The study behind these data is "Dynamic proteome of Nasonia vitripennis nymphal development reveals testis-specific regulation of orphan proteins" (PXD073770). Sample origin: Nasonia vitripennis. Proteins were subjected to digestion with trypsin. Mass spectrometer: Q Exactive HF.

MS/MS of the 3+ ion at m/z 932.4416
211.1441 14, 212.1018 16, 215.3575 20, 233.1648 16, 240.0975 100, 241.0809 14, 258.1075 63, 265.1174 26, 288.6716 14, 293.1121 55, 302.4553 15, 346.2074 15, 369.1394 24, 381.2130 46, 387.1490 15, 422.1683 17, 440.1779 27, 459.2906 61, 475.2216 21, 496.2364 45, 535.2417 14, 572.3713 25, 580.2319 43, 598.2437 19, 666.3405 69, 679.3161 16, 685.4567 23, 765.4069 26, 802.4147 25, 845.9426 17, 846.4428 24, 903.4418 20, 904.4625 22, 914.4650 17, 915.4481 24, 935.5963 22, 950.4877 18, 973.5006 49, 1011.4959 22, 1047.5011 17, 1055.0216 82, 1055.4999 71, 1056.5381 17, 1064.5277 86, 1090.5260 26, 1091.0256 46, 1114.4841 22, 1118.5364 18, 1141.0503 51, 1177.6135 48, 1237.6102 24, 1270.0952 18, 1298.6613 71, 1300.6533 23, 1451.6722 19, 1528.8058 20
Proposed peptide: EQEQTASSEDYGQDYEHLLLLQAK
Confidence: high
PTMs: none; Mass error: +3.4 ppm; Matched intensity: 38%; Bonds covered: 13 of 23; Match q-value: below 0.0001
Interpreted peaks:
240.0975 b_2-H2O
241.0809 b_2-NH3
258.1075 b_2
346.2074 y_3
369.1394 b_3-H2O
387.1490 b_3
459.2906 y_4
572.3713 y_5
598.2437 b_5-H2O
685.4567 y_6
845.9426 y_14++
846.4428 y_14++ isotope
903.4418 y_15++
935.5963 y_8
1011.4959 y_17++
1055.0216 y_18++
1090.5260 y_19++
1091.0256 y_19++ isotope
1141.0503 y_20++